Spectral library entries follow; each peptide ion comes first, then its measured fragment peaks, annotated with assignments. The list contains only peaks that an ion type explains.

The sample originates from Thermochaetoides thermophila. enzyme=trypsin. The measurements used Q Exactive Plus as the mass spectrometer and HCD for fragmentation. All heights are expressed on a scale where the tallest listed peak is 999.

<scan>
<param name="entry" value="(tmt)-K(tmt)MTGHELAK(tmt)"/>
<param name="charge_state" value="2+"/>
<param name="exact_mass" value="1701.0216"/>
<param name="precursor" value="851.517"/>
<peak_mz>230.170 376.275 447.311 560.396 571.823 587.427 628.364 663.886 689.435 718.466 819.516 826.498 842.513 843.013 883.519 984.565 1013.593 1115.602 1142.635 1255.715 1326.758</peak_mz>
<int>999 711 373 353 137 596 215 166 276 193 152 148 220 360 201 212 205 437 591 336 402</int>
<annotation>"intact tag" "y1" "y2" "y3" "b6++" "b1" "b7++" "b8++" "y4" "b2" "b3" "y5" "p-H2O++" "p-H2O++ M+1" "y6" "y7" "b5" "y8" "b6" "b7" "b8"</annotation>
</scan>
ID confidence: firm

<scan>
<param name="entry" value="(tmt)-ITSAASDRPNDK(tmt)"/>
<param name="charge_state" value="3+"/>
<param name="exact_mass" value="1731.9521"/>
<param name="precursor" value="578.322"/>
<peak_mz>230.169 315.257 343.253 351.702 376.275 421.240 429.752 516.286 572.317 602.369 605.346 645.334 673.407 679.347 695.858 702.397 875.464 1014.536</peak_mz>
<int>999 245 313 225 640 127 677 511 285 261 176 166 349 465 864 899 537 157</int>
<annotation>"intact tag" "a1" "b1" "y4++" "y1" "y5-NH3++" "y5++" "b8++" "p-H2O+++" "b4" "y3" "y10++" "b5" "b11++" "y11++" "y4" "b7" "b8-NH3"</annotation>
</scan>
ID confidence: firm

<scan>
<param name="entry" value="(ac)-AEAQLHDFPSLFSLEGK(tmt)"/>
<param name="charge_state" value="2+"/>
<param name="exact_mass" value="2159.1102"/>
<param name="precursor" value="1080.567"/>
<peak_mz>110.071 114.055 200.102 230.170 243.097 251.149 253.092 311.134 314.134 329.145 366.176 376.274 400.159 433.296 442.192 555.276 562.339 664.340 675.422 692.335 762.454 790.338 803.427 807.361 859.966 909.523 926.435 954.429 1022.608 1109.636 1188.682 1206.690 1353.758 1468.787 1605.840</peak_mz>
<int>163 65 62 195 434 70 147 49 559 92 136 110 104 344 323 157 189 57 141 175 312 54 145 578 44 305 155 206 110 148 79 999 345 275 143</int>
<annotation>"imm(H)" "b1" "internal-AQ" "intact tag" "b2" "internal-LH" "internal-HD" "internal-EAQ-H2O" "b3" "internal-EAQ" "internal-LHD" "y1" "internal-HDF" "y2" "b4" "b5" "y3" "a6" "y4" "b6" "y5" "b7-NH3" "y12++" "b7" "y13++" "y6" "a8" "b8" "y7" "y8" "y9-H2O" "y9" "y10" "y11" "y12"</annotation>
</scan>
ID confidence: good

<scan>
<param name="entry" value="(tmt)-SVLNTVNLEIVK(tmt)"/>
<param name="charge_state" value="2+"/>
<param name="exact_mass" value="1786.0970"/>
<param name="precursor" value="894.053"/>
<peak_mz>230.169 317.200 376.274 388.274 416.269 475.343 529.353 588.425 643.398 717.469 744.445 830.553 843.512 885.046 885.543 944.597 957.557 1043.667 1070.639 1144.712 1199.677 1258.752 1312.769 1371.833 1411.819</peak_mz>
<int>960 317 999 150 462 438 341 356 358 216 378 152 364 306 845 443 349 202 252 135 496 319 297 242 206</int>
<annotation>"intact tag" "b1" "y1" "a2" "b2" "y2" "b3" "y3" "b4" "y4" "b5" "y5" "b6" "p-H2O++" "p-NH3++" "y6" "b7" "y7" "b8" "y8" "b9" "y9" "b10" "y10" "b11"</annotation>
</scan>
ID confidence: firm